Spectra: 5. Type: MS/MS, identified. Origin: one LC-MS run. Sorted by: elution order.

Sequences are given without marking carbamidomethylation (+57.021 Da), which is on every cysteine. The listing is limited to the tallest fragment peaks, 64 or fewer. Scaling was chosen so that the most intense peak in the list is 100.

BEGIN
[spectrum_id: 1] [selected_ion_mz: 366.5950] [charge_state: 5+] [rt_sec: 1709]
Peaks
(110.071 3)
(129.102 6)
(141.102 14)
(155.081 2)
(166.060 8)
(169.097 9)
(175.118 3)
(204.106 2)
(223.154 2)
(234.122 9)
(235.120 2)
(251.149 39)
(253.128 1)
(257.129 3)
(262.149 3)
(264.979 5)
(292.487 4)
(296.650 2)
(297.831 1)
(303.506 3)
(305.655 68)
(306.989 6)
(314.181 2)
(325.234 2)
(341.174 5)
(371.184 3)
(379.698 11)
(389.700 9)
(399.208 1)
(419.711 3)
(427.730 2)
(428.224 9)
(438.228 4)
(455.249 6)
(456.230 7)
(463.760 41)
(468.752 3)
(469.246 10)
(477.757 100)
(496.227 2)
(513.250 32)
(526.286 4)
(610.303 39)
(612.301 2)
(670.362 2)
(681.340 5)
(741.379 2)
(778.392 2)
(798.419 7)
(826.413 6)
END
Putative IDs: {"KGAGNSSRPVPPAPGGHSR": 0.99}
Matched peaks: 175.118: y1+, 262.149: y2+, 399.208: y3+, 456.230: y4+, 513.250: y5+, 257.129: y5++, 610.303: y6+, 305.655: y6++, 204.106: y6+++, 681.340: y7+, 341.174: y7++, 778.392: y8+, 389.700: y8++, 438.228: y9++, 292.487: y9+++, 314.181: b4+, 428.224: b5+, 379.698: b8++, 477.757: b10++, 526.286: b11++, 496.227: y5-NH3+, 296.650: y6-H2O++, 169.097: b2-NH3+, 371.184: b8-NH3++, 419.711: b9-NH3++, 468.752: b10-H2O++, 469.246: b10-NH3++, 155.081: int PG, 110.071: immonium H

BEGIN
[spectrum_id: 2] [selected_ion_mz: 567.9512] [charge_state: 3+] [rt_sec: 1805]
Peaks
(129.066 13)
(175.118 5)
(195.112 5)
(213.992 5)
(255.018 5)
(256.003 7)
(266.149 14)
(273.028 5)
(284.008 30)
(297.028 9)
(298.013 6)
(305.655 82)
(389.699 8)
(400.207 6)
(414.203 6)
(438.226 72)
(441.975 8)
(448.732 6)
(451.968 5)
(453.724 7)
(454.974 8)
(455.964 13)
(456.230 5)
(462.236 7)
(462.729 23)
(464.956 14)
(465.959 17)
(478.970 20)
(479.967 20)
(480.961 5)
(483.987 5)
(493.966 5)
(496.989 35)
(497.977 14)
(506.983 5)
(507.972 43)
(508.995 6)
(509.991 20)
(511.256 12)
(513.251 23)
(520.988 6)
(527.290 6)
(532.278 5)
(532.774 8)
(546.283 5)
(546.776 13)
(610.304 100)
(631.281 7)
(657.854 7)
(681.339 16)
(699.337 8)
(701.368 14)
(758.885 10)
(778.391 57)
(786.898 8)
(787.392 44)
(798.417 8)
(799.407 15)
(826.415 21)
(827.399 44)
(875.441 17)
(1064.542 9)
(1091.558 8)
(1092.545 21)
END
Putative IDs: {"GAGN[Deamidated]SSRPVPPAPGGHSR": 0.99}
Matched peaks: 175.118: y1+, 456.230: y4+, 513.251: y5+, 610.304: y6+, 305.655: y6++, 681.339: y7+, 778.391: y8+, 389.699: y8++, 875.441: y9+, 438.226: y9++, 657.854: y13++, 701.368: y14++, 758.885: y15++, 787.392: y16++, 129.066: b2+, 631.281: b7+, 827.399: b9+, 414.203: b9++, 462.729: b10++, 511.256: b11++, 1092.545: b12+, 546.776: b12++, 453.724: b10-H2O++, 799.407: a9+, 1064.542: a12+, 195.112: int PP, 266.149: int PPA

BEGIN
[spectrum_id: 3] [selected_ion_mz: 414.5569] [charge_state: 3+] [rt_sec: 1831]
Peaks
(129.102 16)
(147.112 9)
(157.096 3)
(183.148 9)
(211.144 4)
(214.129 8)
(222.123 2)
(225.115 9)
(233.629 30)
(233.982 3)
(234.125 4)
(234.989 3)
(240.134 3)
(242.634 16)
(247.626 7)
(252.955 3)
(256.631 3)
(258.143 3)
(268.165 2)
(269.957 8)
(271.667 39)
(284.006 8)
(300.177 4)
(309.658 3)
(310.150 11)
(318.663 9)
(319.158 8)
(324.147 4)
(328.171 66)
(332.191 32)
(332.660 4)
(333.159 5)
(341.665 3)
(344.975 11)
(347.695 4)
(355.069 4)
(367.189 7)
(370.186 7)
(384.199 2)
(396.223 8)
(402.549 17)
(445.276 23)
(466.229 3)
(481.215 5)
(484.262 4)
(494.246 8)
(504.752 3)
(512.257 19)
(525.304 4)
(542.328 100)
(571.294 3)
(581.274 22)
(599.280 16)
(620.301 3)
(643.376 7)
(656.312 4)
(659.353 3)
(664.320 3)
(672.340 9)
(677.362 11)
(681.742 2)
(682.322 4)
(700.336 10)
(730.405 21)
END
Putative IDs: {"GRNPSSTPLGQK": 0.99}
Matched peaks: 147.112: y1+, 332.191: y3+, 445.276: y4+, 542.328: y5+, 271.667: y5++, 643.376: y6+, 730.405: y7+, 214.129: b2+, 328.171: b3+, 512.257: b5+, 256.631: b5++, 700.336: b7+, 129.102: y1-H2O+, 258.143: y2-NH3+, 525.304: y5-NH3+, 494.246: b5-H2O+, 247.626: b5-H2O++, 581.274: b6-H2O+, 682.322: b7-H2O+, 341.665: b7-H2O++, 300.177: a3+, 484.262: a5+, 672.340: a7+, 183.148: int PL-CO, 211.144: int PL, 268.165: int PLG, 396.223: int PLGQ

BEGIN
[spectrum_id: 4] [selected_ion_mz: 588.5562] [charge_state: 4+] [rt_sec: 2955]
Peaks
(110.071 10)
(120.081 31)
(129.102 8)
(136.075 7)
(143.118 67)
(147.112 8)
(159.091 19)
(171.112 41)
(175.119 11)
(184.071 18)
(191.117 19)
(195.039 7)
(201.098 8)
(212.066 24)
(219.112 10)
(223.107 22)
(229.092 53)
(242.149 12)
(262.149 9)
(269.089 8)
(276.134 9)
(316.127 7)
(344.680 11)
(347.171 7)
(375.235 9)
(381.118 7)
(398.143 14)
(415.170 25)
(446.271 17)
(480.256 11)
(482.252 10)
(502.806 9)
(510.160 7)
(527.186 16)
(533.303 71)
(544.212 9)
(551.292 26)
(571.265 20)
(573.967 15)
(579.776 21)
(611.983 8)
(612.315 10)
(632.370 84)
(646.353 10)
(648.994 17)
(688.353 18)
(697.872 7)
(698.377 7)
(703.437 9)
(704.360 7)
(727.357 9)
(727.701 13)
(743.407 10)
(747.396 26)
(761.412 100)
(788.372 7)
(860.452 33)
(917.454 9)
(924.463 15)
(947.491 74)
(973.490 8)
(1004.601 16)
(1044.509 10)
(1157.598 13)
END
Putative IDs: {"AVAFQNPQTHVIENLHAAAYR with an M+1 precursor": 0.90}
Matched peaks: 175.119: y1+, 480.256: y4+, 551.292: y5+, 688.353: y6+, 344.680: y6++, 1157.598: y10+, 860.452: y15++, 573.967: y15+++, 611.983: y16+++, 171.112: b2+, 242.149: b3+, 143.118: a2+, 347.171: int AFQ, 110.071: immonium H, 120.081: immonium F, 136.075: immonium Y, 612.315: y16+++ M+1

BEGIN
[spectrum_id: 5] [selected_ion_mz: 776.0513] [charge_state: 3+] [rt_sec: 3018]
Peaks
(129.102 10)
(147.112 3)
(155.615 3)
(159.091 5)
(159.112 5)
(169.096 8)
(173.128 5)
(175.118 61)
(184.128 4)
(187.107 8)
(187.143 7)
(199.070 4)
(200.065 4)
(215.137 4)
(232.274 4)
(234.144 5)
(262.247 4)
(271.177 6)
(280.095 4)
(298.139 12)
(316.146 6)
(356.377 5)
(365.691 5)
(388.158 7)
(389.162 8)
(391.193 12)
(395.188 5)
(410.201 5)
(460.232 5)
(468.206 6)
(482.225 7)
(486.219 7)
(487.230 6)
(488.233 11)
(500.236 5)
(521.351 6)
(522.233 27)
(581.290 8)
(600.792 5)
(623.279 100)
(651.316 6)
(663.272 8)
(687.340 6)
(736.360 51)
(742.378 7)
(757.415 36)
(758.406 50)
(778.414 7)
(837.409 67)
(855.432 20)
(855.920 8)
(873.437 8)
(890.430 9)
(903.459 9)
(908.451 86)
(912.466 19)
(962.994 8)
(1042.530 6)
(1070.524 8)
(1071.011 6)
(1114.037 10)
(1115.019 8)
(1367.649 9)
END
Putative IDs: {"VSESTISGAKEETVATLTMTDR": 0.99}
Matched peaks: 175.118: y1+, 391.193: y3+, 522.233: y4+, 623.279: y5+, 736.360: y6+, 837.409: y7+, 908.451: y8+, 1070.524: y20++, 1114.037: y21++, 187.107: b2+, 316.146: b3+, 410.201: y7-H2O++, 890.430: y8-H2O+, 169.096: b2-H2O+, 298.139: b3-H2O+, 486.219: b5-H2O+, 600.792: b12-H2O++, 651.316: b13-H2O++, 159.112: a2+, 187.143: int TI-CO, 215.137: int TI, 488.233: int KEET

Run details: The sample material stems from Homo sapiens. Cleaved with trypsin. Fragmentation was carried out by HCD.